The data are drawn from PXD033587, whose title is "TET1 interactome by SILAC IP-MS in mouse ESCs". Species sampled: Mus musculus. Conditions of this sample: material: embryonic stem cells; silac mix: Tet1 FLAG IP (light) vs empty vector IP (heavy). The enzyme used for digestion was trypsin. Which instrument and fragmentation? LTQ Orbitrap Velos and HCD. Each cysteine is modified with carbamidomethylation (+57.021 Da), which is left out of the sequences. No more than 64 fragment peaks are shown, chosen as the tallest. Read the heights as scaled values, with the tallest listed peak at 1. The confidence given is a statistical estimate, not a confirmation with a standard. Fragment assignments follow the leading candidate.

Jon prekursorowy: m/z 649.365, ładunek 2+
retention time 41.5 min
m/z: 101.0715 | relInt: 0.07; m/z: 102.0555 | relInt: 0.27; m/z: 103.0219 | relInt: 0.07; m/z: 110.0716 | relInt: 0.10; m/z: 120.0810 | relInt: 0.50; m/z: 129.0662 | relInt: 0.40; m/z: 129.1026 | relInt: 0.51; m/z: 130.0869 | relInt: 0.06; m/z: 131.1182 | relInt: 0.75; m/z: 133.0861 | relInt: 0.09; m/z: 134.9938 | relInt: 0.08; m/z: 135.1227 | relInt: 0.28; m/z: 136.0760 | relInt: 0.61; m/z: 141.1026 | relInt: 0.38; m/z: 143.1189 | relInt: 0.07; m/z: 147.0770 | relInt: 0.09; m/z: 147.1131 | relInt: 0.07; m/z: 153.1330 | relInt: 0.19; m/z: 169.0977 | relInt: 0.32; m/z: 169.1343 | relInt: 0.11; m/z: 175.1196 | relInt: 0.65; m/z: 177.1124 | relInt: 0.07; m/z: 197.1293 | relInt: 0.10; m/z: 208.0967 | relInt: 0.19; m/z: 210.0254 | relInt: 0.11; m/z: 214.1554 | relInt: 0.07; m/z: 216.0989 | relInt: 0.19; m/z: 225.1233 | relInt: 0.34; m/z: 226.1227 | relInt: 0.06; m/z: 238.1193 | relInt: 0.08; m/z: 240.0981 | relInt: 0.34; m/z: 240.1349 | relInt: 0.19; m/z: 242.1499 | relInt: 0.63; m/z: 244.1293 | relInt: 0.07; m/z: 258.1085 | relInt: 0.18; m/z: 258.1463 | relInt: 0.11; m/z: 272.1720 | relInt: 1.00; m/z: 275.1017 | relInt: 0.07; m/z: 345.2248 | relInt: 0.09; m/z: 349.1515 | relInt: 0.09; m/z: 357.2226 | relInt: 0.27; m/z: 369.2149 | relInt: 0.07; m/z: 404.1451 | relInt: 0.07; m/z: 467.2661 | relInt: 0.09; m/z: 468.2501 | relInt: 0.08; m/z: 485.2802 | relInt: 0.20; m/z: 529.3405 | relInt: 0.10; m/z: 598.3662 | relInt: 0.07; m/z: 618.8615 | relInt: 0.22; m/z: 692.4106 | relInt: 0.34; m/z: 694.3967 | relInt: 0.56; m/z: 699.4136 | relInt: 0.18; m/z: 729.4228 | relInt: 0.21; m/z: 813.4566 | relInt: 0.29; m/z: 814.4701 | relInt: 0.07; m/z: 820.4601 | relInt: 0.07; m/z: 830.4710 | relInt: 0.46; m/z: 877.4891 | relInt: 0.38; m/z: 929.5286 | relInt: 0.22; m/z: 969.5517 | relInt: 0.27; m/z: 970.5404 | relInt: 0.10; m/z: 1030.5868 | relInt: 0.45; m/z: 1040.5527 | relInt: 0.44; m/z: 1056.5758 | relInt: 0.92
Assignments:
* 153.1330 = y(1)
* 357.2226 = y(3)
* 598.3662 = y(5)
* 699.4136 = y(6)
* 969.5517 = y(9)
* 1056.5758 = y(10)
* 242.1499 = b(2)
* 135.1227 = y(1)-18
* 225.1233 = b(2)-17
* 467.2661 = b(5)-18
* 468.2501 = b(5)-17
* 214.1554 = a(2)
* 244.1293 = internal SGV
* 101.0715 = immonium Q
* 120.0810 = immonium F
Top hit: LQSGVNTLQGFK[Label:13C(6)] (0.99)
Cleavages seen: 6 of 11
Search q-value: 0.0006
Species: Mus musculus
Order taken from the database: L1-Q2, G4-N6, L8-Q9, G10-F11